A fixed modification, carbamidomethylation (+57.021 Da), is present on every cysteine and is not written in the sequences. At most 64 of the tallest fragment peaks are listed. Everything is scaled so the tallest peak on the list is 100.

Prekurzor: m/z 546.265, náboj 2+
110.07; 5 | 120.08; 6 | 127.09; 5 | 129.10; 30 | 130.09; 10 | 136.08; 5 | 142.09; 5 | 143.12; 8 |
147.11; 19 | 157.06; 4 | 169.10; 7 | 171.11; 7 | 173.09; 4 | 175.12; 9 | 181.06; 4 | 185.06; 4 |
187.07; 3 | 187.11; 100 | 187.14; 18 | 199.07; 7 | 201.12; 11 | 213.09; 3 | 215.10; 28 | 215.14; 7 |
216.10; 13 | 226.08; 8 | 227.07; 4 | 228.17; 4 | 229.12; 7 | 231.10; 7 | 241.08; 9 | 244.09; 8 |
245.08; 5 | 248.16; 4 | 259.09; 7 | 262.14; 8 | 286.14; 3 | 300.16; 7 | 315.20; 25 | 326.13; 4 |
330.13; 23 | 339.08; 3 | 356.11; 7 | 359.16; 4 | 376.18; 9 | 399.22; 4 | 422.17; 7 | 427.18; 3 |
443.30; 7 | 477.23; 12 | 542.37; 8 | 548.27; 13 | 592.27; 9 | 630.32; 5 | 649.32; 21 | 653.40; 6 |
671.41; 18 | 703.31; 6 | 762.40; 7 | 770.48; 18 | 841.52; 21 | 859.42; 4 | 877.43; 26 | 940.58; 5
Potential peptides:
1) DVDLTATNDK: 99%
Molecular formula: C44H74N12O20
Theoretical neutral mass: 1090.5142 Da
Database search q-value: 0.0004
Measured neutral mass: 1090.515 Da
Residues the ladder does not order: D1-V2
Marked peaks: y1 at 147.11, y2 at 262.14, y3 at 376.18, y4 at 477.23, y5 at 548.27, y6 at 649.32, y7 at 762.40, y8 at 877.43, b2 at 215.10, b3 at 330.13, y1-18 at 129.10, y1-17 at 130.09, y3-17 at 359.16, y8-18 at 859.42, a2 at 187.11, int. TA at 173.09, int. LT-28 at 187.14, int. DL-28 at 201.12, int. LT at 215.14, int. TN at 216.10, int. DL at 229.12

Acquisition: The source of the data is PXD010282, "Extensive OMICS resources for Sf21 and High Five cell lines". Organisms in this study: Spodoptera frugiperda and Trichoplusia ni. Experimental condition: strain: Sf21; material: cells; extract: tryptic peptides, high pH reversed-phase prefractionated; method: MaxQuant Andromeda peak list, HCD FTMS. Proteolysis: trypsin. Fragment m/z values are singly charged equivalents where a charge could be assigned, and as recorded otherwise.